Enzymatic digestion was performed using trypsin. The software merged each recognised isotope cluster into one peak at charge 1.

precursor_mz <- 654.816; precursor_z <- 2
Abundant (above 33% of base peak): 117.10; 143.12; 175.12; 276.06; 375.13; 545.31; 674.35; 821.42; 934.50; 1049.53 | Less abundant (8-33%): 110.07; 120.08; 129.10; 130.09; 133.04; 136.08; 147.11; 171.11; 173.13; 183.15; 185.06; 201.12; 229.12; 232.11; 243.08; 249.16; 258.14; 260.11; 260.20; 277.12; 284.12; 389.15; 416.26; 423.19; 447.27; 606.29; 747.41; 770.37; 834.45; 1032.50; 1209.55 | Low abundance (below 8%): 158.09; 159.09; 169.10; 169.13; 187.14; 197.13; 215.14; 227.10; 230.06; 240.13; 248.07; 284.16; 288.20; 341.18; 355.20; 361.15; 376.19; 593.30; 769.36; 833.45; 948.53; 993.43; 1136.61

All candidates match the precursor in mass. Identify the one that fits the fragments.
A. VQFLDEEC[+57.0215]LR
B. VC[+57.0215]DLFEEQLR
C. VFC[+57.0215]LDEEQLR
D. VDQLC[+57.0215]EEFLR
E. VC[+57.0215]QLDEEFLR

The peptide is VC[+57.0215]DLFEEQLR (B). Count the b and y ions that match: 3 for A, 11 for B, 6 for C, 3 for D and 5 for E.

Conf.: 99%
Identified fragments: 120.08 is imm F, 133.04 is imm C(cam), 158.09 is y1-NH3, 175.12 is y1, 201.12 is int(DL-CO), 229.12 is int(DL), 232.11 is a2, 248.07 is int(C[+57.0215]D-CO), 260.11 is b2, 276.06 is int(C[+57.0215]D), 277.12 is int(FE), 288.20 is y2, 375.13 is b3, 376.19 is int(DLF), 389.15 is int(C[+57.0215]DL), 416.26 is y3, 545.31 is y4, 674.35 is y5, 821.42 is y6, 934.50 is y7, 1032.50 is y8-NH3, 1049.53 is y8, 1209.55 is y9